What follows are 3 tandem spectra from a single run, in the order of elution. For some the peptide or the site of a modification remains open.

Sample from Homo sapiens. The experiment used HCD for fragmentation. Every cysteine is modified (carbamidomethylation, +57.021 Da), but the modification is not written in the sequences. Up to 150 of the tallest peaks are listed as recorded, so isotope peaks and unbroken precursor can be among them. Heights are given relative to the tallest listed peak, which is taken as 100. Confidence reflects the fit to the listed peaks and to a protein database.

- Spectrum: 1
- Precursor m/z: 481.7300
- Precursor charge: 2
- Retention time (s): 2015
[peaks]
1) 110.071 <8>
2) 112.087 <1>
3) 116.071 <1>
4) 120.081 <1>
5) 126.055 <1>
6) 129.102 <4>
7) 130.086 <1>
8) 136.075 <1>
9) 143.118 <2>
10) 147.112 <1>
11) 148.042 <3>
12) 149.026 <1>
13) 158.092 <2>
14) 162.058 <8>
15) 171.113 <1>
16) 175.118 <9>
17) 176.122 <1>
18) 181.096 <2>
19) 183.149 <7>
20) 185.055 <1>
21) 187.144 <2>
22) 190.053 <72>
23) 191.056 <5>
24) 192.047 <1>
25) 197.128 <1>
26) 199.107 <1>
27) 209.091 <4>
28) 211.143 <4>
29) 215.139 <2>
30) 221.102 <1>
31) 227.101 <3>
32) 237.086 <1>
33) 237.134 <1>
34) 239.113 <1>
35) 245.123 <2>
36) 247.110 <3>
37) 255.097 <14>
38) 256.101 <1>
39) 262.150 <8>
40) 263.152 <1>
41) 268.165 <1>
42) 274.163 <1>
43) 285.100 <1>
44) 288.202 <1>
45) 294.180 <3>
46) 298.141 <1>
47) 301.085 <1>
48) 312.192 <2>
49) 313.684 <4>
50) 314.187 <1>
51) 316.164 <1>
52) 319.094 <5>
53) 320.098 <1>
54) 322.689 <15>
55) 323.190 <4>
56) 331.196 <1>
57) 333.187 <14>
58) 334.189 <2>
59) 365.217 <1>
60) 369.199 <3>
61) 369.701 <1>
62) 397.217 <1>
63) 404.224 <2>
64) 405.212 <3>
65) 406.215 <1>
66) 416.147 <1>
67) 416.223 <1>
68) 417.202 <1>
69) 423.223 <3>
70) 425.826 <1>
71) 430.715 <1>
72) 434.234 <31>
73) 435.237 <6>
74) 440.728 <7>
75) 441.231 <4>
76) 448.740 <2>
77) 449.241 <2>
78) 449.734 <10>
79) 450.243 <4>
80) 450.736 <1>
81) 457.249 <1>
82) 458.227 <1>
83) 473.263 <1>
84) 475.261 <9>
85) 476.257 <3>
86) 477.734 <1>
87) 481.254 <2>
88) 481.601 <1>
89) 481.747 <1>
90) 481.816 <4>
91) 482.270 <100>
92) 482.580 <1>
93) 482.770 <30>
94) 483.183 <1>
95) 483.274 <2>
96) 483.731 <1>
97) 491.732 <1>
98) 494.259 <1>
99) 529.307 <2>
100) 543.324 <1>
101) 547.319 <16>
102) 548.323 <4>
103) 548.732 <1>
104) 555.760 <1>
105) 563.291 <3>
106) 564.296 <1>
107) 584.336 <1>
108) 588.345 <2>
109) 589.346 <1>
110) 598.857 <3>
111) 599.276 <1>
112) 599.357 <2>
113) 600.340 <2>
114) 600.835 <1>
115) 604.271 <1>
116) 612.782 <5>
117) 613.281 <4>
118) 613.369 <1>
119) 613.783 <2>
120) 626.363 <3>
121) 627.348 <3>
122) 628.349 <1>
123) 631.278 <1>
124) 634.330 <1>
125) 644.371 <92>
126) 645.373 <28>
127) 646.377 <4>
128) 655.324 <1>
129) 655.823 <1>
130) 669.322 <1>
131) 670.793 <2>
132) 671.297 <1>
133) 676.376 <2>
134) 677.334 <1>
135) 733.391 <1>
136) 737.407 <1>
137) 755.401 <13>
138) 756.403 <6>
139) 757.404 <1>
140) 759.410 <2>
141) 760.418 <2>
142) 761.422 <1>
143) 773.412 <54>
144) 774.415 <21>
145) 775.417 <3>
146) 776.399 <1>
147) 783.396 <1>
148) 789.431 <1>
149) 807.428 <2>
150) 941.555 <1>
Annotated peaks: y1 +R 175.118, y2 +S 262.150, y3 +A 333.187, y4 +T 434.234, y5 +L 547.319, y5++ 274.163, y6 +P 644.371, y6++ 322.689, y7 +E 773.412, b1 +(ac)-M(ox) 190.053, b2 +E 319.094, b3 +P 416.147, y1-NH3 158.092, y2-NH3 245.123, y3-NH3 316.164, y4-H2O 416.223, y5-H2O 529.307, y6-H2O 626.363, y6-NH3 627.348, y6-H2O++ 313.684, y7-H2O 755.401, b2-CH4SO 255.097, b2-H2O 301.085, a1 162.058, p-CH4SO++ 449.734, internal PL-CO 183.149, internal LT-CO 187.144, internal LT-H2O 197.128, internal EP-CO 199.107, internal EP-H2O 209.091, internal PL 211.143, internal LT 215.139, internal EP 227.101, internal PLT-H2O 294.180, internal PLT 312.192, internal EPLT 441.231, imm(R-NH3) 112.087, y1 M+1 176.122, b1 M+1 191.056, b2-CH4SO M+1 256.101, y2 M+1 263.152, y6-H2O++ M+1 314.187, b2 M+1 320.098, y6++ M+1 323.190, y3 M+1 334.189, y4 M+1 435.237, y5 M+1 548.323, y6-NH3 M+1 628.349, y6 M+1 645.373, y6 M+2 646.377, y7-H2O M+1 756.403, y7-H2O M+2 757.404, y7 M+1 774.415, y7 M+2 775.417
Possible peptides:
#1 (ac)-M(ox)EPLTASR 0.90
Modifications: acetylation on the N-terminus and oxidation on M1 | Calculated monoisotopic mass: 961.4539 Da | Backbone bonds with an ion: 7 of 7 | Protein: Suppressor of SWI4 1 homolog (PPAN, Q9NQ55) | Residues: 54-61 | Protein's organism: Homo sapiens | Neutral mass: 961.445 Da

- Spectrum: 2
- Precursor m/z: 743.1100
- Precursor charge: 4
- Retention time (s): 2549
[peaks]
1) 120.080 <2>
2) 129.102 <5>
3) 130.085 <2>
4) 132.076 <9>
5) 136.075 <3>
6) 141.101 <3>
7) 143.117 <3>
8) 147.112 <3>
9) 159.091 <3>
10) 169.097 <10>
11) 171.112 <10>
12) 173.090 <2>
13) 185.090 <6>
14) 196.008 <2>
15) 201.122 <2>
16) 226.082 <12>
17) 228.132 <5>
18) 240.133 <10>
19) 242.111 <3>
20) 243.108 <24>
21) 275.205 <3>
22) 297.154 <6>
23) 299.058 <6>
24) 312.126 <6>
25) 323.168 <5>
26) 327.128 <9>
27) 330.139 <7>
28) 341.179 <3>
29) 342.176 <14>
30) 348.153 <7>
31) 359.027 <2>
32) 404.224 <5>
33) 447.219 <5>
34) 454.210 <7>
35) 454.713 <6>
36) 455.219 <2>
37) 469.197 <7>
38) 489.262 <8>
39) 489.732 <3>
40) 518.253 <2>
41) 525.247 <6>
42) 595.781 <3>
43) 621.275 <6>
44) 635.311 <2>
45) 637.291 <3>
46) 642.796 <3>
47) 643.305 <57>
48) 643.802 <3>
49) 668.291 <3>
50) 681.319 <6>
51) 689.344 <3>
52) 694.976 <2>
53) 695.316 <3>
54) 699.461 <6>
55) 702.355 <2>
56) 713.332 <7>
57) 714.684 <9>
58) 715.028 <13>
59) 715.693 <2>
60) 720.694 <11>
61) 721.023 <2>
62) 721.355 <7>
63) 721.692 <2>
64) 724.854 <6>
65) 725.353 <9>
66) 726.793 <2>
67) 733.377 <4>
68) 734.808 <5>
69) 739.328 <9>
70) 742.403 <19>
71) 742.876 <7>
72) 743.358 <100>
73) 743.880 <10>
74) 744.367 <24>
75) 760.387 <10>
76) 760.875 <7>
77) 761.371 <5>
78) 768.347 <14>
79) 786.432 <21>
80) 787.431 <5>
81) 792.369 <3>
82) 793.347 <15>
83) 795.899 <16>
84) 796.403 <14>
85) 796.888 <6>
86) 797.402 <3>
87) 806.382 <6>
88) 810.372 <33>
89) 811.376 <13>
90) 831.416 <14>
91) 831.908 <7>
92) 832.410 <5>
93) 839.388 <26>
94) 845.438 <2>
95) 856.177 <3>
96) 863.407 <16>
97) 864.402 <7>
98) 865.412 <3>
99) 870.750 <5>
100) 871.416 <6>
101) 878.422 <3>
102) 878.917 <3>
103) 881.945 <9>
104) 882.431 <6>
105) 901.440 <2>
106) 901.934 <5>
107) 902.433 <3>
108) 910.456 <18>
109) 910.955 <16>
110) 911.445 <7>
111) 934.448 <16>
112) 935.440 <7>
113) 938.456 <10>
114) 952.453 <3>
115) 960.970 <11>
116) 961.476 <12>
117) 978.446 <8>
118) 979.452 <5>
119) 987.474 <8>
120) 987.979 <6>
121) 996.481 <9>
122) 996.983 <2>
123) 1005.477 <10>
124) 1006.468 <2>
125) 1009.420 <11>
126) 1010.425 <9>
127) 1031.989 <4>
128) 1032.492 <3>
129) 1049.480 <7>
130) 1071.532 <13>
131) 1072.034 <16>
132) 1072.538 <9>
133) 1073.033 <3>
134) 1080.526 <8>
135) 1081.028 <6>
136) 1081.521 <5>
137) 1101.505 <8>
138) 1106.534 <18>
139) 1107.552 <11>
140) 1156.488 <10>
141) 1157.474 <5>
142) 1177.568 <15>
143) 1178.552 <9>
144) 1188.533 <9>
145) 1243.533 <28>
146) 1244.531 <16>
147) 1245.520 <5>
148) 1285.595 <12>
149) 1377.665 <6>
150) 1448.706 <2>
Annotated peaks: y1 +K 147.112, y2 +K 275.205, y7 806.382, y8 +G 863.407, y9 +A 934.448, y10 +A 1005.477, y11 +T 1106.534, y12 +A 1177.568, y14 +SL 1377.665, y14++ 689.344, y15 +A 1448.706, y15++ 724.854, y16++ +A 760.387, y17++ +A 795.899, y18++ +A 831.416, y19++ +T 881.945, y20++ +G 910.456, y21++ +T 960.970, y22++ +A 996.481, y24++ +PA 1080.526, y24+++ 720.694, b2 +VA 171.112, b3 +G 228.132, b4 +N 342.176, b8 668.291, b9 +A 739.328, b10 +A 810.372, b12 +PA 978.446, b13 +A 1049.480, y1-H2O 129.102, y1-NH3 130.085, y10-H2O 987.474, y20-H2O++ 901.440, y20-NH3++ 901.934, y21-NH3++ 952.453, y24-H2O++ 1071.532, y25-NH3++ 1107.552, b10-H2O 792.369, b10-NH3 793.347, a2 143.117, internal AAP 240.133, internal AGN 243.108, internal PGGD 327.128, internal PAAT 341.179, y24+++ M+1 721.023, y15++ M+1 725.353, y17++ M+1 796.403, b10 M+1 811.376, y8 M+1 864.402, y8 M+2 865.412, y20-NH3++ M+1 902.433, y20++ M+1 910.955, y21++ M+1 961.476, b12 M+1 979.452, y22++ M+1 996.983, y24-H2O++ M+1 1072.034, y24-H2O++ M+2 1072.538, y24-H2O++ M+3 1073.033, y24++ M+1 1081.028, y24++ M+2 1081.521
Possible peptides:
#1 VAGNPGGDAAPAATGTAAAASLATAAGSEDAEKK 0.90
Modifications: none | Calculated monoisotopic mass: 2968.4374 Da | Backbone bonds with an ion: 23 of 33 | Protein: Y-box-binding protein 3 (YBX3, P16989) | Residues: 52-85 | Protein's organism: Homo sapiens | Neutral mass: 2968.411 Da

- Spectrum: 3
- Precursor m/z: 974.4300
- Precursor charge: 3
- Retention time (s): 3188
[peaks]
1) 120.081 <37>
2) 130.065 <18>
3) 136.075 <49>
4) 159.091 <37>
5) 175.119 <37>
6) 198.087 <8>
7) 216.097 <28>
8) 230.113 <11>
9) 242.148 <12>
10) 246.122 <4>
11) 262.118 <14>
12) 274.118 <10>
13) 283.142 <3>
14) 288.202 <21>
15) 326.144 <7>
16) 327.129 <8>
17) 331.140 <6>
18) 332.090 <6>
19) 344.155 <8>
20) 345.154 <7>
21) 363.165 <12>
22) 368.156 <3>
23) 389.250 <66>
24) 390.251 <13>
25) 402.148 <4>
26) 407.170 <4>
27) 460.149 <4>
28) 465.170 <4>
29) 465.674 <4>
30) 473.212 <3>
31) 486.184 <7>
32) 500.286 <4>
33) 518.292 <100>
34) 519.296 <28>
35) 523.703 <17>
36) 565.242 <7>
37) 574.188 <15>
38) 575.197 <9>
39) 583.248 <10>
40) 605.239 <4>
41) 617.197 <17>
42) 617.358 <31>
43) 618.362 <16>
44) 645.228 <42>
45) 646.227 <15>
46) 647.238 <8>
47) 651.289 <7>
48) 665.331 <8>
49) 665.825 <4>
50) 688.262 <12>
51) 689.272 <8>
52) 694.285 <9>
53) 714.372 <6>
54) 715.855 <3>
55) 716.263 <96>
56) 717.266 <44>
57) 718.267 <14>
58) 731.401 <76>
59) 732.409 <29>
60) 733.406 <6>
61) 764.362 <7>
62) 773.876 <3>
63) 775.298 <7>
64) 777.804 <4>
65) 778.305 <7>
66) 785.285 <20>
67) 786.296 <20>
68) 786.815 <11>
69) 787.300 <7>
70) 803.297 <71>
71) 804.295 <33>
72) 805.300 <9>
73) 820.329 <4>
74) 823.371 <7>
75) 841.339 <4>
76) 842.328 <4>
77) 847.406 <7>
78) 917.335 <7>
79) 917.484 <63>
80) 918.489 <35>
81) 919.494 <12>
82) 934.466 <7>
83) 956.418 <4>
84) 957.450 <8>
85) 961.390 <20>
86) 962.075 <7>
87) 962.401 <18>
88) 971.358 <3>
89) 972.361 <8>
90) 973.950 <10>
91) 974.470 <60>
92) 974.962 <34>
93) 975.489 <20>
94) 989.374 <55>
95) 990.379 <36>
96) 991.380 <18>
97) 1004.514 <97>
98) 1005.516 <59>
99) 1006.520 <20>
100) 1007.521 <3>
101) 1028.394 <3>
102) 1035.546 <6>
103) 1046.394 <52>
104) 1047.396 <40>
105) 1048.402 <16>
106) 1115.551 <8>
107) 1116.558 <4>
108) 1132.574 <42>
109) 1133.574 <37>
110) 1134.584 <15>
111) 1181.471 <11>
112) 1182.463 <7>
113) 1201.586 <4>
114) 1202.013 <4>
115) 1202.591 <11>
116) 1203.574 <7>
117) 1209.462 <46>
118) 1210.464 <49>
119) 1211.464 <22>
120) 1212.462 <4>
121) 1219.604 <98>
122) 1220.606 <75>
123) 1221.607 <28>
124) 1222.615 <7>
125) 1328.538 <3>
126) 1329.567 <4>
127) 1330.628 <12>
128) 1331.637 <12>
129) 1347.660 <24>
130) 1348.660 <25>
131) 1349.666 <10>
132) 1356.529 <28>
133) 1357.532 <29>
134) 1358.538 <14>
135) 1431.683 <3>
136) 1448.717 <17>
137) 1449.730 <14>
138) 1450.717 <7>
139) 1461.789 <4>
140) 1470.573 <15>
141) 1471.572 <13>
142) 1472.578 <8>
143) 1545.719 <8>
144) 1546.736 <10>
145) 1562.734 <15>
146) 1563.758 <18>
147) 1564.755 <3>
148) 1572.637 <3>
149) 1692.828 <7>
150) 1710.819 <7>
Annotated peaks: y1 +R 175.119, y2 +L 288.202, y3 +T 389.250, y4 +E 518.292, y5 +V 617.358, y6 +N 731.401, y7 +W 917.484, y8 +S 1004.514, y9 +Q 1132.574, y10 +S 1219.604, y11 +Q 1347.660, y12 +T 1448.717, y14 +FN(deam) 1710.819, y4-H2O 500.286, y6-NH3 714.372, y9-NH3 1115.551, y10-H2O 1201.586, y11-NH3 1330.628, y11-H2O++ 665.331, y11-NH3++ 665.825, y12-NH3 1431.683, y12-H2O++ 715.855, y13-H2O 1545.719, internal QS-H2O 198.087, internal QS 216.097, internal TQ 230.113, internal SW-CO 246.122, internal SW 274.118, internal QSQ-H2O 326.144, internal SWG 331.140, internal QSQ 344.155, internal ASW 345.154, internal WGY 407.170, imm(F) 120.081, imm(Y) 136.075, imm(W) 159.091, y3 M+1 390.251, y4 M+1 519.296, y5 M+1 618.362, y6 M+1 732.409, y6 M+2 733.406, y7 M+1 918.489, y7 M+2 919.494, y8 M+1 1005.516, y8 M+2 1006.520, y8 M+3 1007.521, y9-NH3 M+1 1116.558, y9 M+1 1133.574, y9 M+2 1134.584, y10 M+1 1220.606, y10 M+2 1221.607, y10 M+3 1222.615, y11-NH3 M+1 1331.637, y11 M+1 1348.660, y11 M+2 1349.666, y12 M+1 1449.730, y13-H2O M+1 1546.736
Possible peptides:
#1 MSDQNAASWGYFN(deam)TQSQSWNVETLR 0.45
#2 MSDQN(deam)AASWGYFNTQSQSWNVETLR 0.30
#3 MSDQ(deam)NAASWGYFNTQSQSWNVETLR 0.15
The fragments leave the site open.
Protein: Sedoheptulokinase (SHPK, Q9UHJ6) | Residues: 194-218 | Protein's organism: Homo sapiens | Neutral mass: 2920.268 Da